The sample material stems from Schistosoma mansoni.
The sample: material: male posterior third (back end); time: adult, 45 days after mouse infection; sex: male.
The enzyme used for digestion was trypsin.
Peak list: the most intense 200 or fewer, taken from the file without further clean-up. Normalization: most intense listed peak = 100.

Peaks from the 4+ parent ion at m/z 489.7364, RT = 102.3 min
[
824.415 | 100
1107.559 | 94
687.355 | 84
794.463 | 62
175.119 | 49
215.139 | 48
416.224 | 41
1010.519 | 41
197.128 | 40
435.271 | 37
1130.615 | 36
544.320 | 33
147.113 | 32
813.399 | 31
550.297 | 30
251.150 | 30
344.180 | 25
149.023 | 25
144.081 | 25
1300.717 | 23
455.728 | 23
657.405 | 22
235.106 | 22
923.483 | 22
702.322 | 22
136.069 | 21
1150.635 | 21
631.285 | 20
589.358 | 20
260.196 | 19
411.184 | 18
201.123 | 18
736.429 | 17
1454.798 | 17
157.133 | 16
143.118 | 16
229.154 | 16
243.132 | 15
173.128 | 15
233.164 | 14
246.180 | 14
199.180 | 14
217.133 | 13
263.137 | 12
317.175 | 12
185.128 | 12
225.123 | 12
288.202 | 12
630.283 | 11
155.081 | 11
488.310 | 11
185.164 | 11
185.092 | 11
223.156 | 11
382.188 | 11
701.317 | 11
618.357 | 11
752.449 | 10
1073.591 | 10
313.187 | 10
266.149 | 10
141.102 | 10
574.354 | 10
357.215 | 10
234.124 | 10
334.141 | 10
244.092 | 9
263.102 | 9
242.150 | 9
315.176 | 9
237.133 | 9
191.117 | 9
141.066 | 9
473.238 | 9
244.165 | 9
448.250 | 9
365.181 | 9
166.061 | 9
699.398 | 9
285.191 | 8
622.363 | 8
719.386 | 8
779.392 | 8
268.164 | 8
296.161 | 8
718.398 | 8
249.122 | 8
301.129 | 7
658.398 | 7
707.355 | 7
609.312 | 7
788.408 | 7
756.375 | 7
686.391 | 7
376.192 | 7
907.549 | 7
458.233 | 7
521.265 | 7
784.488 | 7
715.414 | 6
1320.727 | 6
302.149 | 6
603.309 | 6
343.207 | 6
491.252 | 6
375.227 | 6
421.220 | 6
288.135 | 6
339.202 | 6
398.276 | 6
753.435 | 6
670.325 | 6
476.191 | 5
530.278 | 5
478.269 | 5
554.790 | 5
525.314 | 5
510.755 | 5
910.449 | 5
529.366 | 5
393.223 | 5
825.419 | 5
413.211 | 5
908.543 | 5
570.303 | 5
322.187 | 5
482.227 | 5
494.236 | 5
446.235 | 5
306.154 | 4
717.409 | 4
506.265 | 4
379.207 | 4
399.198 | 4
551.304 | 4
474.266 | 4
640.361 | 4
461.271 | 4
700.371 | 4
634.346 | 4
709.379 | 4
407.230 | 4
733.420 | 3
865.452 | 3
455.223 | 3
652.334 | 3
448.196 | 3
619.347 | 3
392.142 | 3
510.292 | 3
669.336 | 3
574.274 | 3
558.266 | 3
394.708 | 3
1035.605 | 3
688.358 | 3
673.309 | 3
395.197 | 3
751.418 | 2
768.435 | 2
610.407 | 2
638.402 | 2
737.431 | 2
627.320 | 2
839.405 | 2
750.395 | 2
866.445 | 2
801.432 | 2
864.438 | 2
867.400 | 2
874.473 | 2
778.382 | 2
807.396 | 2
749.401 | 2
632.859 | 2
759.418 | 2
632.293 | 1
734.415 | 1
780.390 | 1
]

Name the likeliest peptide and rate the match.
ELADFASDPSVHHDFLR - firm, 99%

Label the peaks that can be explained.
175.119 = y1, 215.139 = a2, 225.123 = b2-H2O, 243.132 = b2, 288.202 = y2, 296.161 = b3-H2O, 334.141 = internal ADF, 344.180 = y5(2+), 411.184 = b4-H2O, 421.220 = internal PSVH, 435.271 = y3, 550.297 = y4, 551.304 = y4 iso1, 670.325 = y5-NH3, 687.355 = y5, 688.358 = y5 iso1, 824.415 = y6, 825.419 = y6 iso1, 923.483 = y7, 1010.519 = y8, 1107.559 = y9

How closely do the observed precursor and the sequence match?
The error is -0.4 ppm relative to the theoretical m/z of 489.7366.

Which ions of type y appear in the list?
y1, y2, y3, y4, y5, y6, y7, y8 and y9.